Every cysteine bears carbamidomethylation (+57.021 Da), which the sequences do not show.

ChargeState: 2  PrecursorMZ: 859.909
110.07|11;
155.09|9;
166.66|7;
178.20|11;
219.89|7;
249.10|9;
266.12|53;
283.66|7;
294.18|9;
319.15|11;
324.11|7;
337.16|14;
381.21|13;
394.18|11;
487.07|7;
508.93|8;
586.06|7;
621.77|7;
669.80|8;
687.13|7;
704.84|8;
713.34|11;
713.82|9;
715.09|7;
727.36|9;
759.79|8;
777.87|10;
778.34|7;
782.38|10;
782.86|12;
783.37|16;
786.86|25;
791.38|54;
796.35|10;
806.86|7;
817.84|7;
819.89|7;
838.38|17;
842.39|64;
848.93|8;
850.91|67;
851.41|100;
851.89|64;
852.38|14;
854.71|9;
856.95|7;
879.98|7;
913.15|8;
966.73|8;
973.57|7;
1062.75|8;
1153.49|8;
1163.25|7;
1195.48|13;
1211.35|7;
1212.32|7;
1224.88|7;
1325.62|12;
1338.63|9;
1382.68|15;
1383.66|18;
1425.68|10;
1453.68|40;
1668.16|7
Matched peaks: 110.07 -> imm(H); 249.10 -> b2-NH3; 266.12 -> b2; 294.18 -> y2; 319.15 -> b3-H2O; 337.16 -> b3; 381.21 -> y3; 394.18 -> b4; 669.80 -> b12++; 727.36 -> y13++; 778.34 -> b14-NH3++; 782.38 -> y14-H2O++; 782.86 -> y14-NH3++; 786.86 -> b14++; 791.38 -> y14++; 842.39 -> y7; 850.91 -> precursor-H2O++; 851.41 -> precursor-NH3++; 1325.62 -> y11; 1338.63 -> b12; 1382.68 -> y12; 1453.68 -> y13
Rank 1: HQAGPKEEEFNASFK - 99%
Monoisotopic mass: 1717.8060 Da | Bond coverage: 8 of 14 | Precursor neutral mass: 1717.803 Da

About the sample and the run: Sample details: run type: standard. The fragments were produced by HCD. Material: synthetic peptides.